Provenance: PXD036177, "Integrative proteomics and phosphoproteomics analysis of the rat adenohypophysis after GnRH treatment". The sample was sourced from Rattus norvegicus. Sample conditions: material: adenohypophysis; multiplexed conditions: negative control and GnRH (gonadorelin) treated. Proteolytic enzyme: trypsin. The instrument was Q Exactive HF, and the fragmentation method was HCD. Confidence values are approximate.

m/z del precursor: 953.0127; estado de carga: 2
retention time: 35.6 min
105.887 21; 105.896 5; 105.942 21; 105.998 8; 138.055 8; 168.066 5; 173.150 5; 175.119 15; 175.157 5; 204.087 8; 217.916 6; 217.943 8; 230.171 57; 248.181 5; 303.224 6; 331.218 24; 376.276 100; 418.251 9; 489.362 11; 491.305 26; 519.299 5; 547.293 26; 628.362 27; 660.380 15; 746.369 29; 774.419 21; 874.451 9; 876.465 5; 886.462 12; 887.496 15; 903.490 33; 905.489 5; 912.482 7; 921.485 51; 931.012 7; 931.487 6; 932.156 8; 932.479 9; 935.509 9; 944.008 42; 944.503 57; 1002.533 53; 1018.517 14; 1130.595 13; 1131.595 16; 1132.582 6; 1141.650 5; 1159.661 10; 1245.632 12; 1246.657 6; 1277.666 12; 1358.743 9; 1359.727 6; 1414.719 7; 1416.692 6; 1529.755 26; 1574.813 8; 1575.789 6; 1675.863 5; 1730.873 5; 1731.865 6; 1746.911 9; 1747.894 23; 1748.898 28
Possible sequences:
* [TMT6plex]-TSELNLDQFHDK[TMT6plex]: 0.99
Modifications: a TMT 6/10/11-plex tag on the N-terminus and a TMT 6/10/11-plex tag on K12; Chemical formula: C78[13C]8H135N19[15N]2O27
Interpreted peaks:
105.887 21 = n/a; 105.896 5 = n/a; 105.942 21 = n/a; 105.998 8 = n/a; 138.055 8 = n/a; 168.066 5 = n/a; 173.150 5 = n/a; 175.119 15 = n/a; 175.157 5 = n/a; 204.087 8 = n/a; 217.916 6 = n/a; 217.943 8 = n/a; 230.171 57 = tag ion; 248.181 5 = n/a; 303.224 6 = a1; 331.218 24 = b1; 376.276 100 = y1; 418.251 9 = b2; 489.362 11 = n/a; 491.305 26 = y2; 519.299 5 = a3; 547.293 26 = b3; 628.362 27 = y3; 660.380 15 = b4; 746.369 29 = n/a; 774.419 21 = b5; 874.451 9 = n/a; 876.465 5 = n/a; 886.462 12 = y5-17; 887.496 15 = b6; 903.490 33 = y5; 905.489 5 = n/a; 912.482 7 = n/a; 921.485 51 = n/a; 931.012 7 = n/a; 931.487 6 = n/a; 932.156 8 = n/a; 932.479 9 = n/a; 935.509 9 = n/a; 944.008 42 = precursor-18^2+; 944.503 57 = precursor-17^2+; 1002.533 53 = b7; 1018.517 14 = y6; 1130.595 13 = b8; 1131.595 16 = y7; 1132.582 6 = n/a; 1141.650 5 = n/a; 1159.661 10 = n/a; 1245.632 12 = y8; 1246.657 6 = n/a; 1277.666 12 = b9; 1358.743 9 = y9; 1359.727 6 = n/a; 1414.719 7 = b10; 1416.692 6 = n/a; 1529.755 26 = b11; 1574.813 8 = y11; 1575.789 6 = n/a; 1675.863 5 = n/a; 1730.873 5 = n/a; 1731.865 6 = n/a; 1746.911 9 = n/a; 1747.894 23 = n/a; 1748.898 28 = n/a